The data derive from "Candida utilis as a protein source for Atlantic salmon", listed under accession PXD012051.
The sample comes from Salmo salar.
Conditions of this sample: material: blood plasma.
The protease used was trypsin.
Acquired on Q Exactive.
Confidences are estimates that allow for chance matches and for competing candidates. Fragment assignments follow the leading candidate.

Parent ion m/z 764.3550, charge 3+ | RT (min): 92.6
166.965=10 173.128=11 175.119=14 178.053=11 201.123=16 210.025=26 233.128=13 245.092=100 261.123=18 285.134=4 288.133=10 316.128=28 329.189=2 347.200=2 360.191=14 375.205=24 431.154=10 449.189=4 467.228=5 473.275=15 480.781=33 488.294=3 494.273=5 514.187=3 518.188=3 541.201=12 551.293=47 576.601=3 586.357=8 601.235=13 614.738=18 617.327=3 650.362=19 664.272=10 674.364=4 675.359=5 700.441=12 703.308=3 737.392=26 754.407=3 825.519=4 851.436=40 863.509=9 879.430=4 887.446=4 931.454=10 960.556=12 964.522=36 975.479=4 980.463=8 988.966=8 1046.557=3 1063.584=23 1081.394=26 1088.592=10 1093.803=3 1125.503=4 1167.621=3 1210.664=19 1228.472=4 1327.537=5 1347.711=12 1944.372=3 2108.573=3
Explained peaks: 175.12 = y1, 347.20 = y3, 494.27 = y4, 551.29 = y5, 650.36 = y6, 737.39 = y7, 851.44 = y8, 964.52 = y9, 1063.58 = y10, 1210.66 = y11, 1347.71 = y12, 674.36 = y12^2+, 887.45 = y16^2+, 245.09 = b2, 316.13 = b3, 431.15 = b4, 518.19 = b5, 1081.39 = b10, 541.20 = b10^2+, 1228.47 = b11, 614.74 = b11^2+, 1327.54 = b12, 664.27 = b12^2+, 329.19 = y3-H2O, 360.19 = y7-H2O^2+, 1046.56 = y10-NH3, 288.13 = a3, 285.13 = int HF, 375.21 = int VGFA, 449.19 = int SSHH
Peptide call: FN(-nh3)ADSDSSHHFVLNSVGFATR
Estimated confidence: likely, 75%
Lower-ranked matches: other, unlikely, 25%